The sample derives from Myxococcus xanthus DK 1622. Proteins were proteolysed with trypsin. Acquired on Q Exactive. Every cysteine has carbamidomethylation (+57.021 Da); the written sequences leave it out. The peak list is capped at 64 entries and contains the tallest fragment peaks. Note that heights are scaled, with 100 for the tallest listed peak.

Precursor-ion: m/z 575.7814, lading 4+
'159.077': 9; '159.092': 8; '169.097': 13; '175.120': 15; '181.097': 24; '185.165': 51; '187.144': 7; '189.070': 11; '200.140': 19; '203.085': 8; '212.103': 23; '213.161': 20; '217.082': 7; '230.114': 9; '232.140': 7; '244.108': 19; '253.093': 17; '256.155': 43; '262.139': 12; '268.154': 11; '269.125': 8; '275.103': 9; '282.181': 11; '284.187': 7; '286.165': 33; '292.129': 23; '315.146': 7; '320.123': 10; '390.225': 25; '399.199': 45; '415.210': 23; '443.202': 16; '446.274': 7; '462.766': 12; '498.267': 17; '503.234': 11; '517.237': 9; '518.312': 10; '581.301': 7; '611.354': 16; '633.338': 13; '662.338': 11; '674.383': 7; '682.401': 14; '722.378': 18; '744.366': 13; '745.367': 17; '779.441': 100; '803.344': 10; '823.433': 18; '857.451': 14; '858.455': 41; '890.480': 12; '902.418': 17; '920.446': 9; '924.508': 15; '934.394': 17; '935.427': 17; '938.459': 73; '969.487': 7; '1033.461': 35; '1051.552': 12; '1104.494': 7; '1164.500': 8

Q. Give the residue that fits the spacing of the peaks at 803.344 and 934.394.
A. The difference is 131.050, which corresponds to methionine (M), residue mass 131.040.

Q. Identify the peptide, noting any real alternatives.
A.
#1 MGYGGHISMVMAGTQPALVHDK [near certain, 99%]

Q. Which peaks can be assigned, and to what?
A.
ion	m/z
y7	779.441
y3	399.199
b10	1033.461
y7 2+	390.225
internal AGT-H2O	212.103
y4	498.267
b9	934.394
y5	611.354
internal PALVHD	633.338
y8-NH3	890.480
y2	262.139
internal PAL	282.181
b2	189.070
internal PALVH	518.312
b8	803.344
internal AGT	230.114
b10 2+	517.237
b11	1164.500

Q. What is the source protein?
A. Lipoprotein (MXAN_1342, Q1DCM4), residues 239 to 260.